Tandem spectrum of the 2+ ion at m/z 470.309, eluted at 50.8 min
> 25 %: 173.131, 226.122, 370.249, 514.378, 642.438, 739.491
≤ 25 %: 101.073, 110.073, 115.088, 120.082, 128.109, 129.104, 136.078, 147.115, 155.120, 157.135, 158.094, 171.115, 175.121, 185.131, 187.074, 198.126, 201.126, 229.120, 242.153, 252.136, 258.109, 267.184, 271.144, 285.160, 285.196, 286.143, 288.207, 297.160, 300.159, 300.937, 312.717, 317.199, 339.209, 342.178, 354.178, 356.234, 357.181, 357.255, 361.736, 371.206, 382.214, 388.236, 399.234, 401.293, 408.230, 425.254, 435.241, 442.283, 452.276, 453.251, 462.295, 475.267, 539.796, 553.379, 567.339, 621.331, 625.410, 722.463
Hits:
1) SIPQILIR: very strong
Theoretical neutral mass: 938.5913 Da; Share of listed intensity explained: 72%; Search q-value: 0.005; Measured neutral mass: 938.603 Da; Residues whose order the peaks leave open: S1-I2
Assigned peaks: {"370.249": "y6^2", "173.131": "a2", "739.491": "y6", "514.378": "y4", "226.122": "internal PQ", "642.438": "y5", "361.736": "y6-17^2", "201.126": "b2", "401.293": "y3", "175.121": "y1", "339.209": "internal IPQ", "198.126": "internal PQ-28", "625.410": "y5-17", "408.230": "b4-18", "288.207": "y2", "158.094": "y1-17", "242.153": "internal QI", "722.463": "y6-17", "101.073": "imm(Q)"}

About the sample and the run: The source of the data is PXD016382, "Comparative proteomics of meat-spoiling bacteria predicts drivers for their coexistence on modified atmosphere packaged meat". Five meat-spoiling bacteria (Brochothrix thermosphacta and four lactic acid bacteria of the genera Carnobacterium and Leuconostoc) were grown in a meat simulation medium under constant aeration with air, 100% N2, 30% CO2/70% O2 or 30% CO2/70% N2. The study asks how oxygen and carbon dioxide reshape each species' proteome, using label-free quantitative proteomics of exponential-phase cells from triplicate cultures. Experimental condition: material: bacterial cells; medium: meat simulation medium; time: exponential growth phase. The proteins had been digested by trypsin. Acquisition details: instrument Q Exactive HF-X, fragmentation HCD.